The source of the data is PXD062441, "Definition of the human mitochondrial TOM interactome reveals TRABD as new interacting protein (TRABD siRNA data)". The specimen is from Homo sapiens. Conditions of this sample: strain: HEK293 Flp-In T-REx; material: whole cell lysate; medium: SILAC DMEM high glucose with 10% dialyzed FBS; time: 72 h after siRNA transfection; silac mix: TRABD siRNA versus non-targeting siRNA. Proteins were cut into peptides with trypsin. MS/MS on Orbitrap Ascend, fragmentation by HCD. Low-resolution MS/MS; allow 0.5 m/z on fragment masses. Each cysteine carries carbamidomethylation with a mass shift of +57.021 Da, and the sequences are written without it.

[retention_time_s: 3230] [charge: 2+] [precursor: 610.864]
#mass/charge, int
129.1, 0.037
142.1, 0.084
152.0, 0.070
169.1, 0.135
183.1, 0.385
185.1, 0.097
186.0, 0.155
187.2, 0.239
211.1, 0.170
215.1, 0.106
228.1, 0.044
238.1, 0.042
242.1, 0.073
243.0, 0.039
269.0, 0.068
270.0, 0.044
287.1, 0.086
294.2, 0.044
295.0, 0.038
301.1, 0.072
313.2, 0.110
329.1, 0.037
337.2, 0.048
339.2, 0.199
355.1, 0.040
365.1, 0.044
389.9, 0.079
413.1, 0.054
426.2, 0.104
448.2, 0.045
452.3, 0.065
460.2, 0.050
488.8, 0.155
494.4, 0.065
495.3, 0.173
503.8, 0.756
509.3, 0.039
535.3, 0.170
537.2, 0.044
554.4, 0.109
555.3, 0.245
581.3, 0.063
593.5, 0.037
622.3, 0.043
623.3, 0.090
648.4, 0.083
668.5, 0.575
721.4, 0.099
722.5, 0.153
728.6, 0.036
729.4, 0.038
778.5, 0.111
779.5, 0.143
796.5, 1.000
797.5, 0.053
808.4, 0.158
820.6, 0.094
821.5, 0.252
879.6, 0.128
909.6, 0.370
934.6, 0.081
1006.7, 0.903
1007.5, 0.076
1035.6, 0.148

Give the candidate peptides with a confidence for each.
LTPLQLEIQR[+10.0083] (0.99)

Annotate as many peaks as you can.
796.5	y6
1006.7	y8
503.8	y8^2+
668.5	y5
909.6	y7
555.3	y4
187.2	a2
535.3	b5-H2O
779.5	y6-NH3
778.5	b7-NH3 or y6-H2O
313.2	y2
554.4	y9^2+
215.1	b2
426.2	y3
185.1	y1
648.4	b6-H2O
1007.5	y8 isotope
797.5	y6 isotope
294.2	b3-H2O